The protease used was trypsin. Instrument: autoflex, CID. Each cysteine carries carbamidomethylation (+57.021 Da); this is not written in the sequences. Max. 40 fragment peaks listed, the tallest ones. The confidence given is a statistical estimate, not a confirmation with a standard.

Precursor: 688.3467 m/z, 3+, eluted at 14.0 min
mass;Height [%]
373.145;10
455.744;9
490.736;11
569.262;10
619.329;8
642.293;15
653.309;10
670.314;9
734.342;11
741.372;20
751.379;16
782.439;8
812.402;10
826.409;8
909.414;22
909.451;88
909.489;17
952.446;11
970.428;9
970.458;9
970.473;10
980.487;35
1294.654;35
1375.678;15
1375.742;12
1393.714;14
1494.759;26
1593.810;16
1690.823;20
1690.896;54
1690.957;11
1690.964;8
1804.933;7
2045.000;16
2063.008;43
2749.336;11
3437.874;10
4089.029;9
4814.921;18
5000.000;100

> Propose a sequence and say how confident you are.
SGNNPVTVGSGIAPAVDNHTR
Posterior probability: 99%

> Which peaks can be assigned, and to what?
373.15 -> b4, 569.26 -> b6, 619.33 -> y12^2, 642.29 -> y5, 670.31 -> b7, 741.37 -> y6, 751.38 -> b8-18, 812.40 -> y7, 826.41 -> b9, 909.45 -> y8, 952.45 -> b11-18, 970.46 -> b11, 980.49 -> y9, 1294.65 -> y13, 1393.71 -> y14, 1494.76 -> y15, 1593.81 -> y16, 1690.90 -> y17, 1804.93 -> y18

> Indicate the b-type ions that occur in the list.
b4, b6, b7, b9 and b11.

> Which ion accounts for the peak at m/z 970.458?
Assignment for m/z 970.458: b11, i.e. the first 11 residues (SGNNPVTVGSG), charge 1+.